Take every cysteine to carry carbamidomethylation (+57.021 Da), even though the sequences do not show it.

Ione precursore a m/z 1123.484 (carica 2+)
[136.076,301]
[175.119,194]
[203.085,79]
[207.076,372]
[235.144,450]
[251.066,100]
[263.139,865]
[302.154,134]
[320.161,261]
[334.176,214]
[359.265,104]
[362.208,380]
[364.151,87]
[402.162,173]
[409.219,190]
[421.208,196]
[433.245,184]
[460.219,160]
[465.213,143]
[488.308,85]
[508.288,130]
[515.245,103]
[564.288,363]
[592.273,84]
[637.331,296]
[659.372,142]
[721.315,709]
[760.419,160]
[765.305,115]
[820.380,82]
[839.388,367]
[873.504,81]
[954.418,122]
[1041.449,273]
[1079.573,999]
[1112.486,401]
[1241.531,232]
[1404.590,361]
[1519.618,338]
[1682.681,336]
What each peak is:
y1: 175.119
y3: 409.219
y4: 508.288
y5: 637.331
y7: 839.388
y8: 954.418
y9: 1041.449
y10: 1112.486
y11: 1241.531
y12: 1404.590
y13: 1519.618
y14: 1682.681
b2: 263.139
b3: 362.208
b4: 433.245
b5: 564.288
a2: 235.144
int. AM: 203.085
int. VAM: 302.154
int. YVA: 334.176
int. YEA: 364.151
int. YVAM: 465.213
imm(Y): 136.076
Hits:
- VYVAMYDYEASDSDEVSFR: near certain
Modifications: none | Calculated mass: 2244.9521 Da | Share of listed intensity explained: 62% | Bond coverage: 15 of 18 | Neutral mass: 2244.953 Da

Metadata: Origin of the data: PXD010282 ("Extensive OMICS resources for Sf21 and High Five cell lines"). The study's record names Spodoptera frugiperda and Trichoplusia ni. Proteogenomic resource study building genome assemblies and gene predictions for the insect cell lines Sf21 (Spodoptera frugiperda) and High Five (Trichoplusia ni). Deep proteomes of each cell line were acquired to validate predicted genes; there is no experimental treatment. Conditions of this sample: strain: Sf21; material: cells; extract: tryptic peptides, high pH reversed-phase prefractionated; method: MaxQuant Andromeda peak list, HCD FTMS. The sample was digested using trypsin. Fragment peaks have been charge-reduced to 1+ wherever their charge could be determined.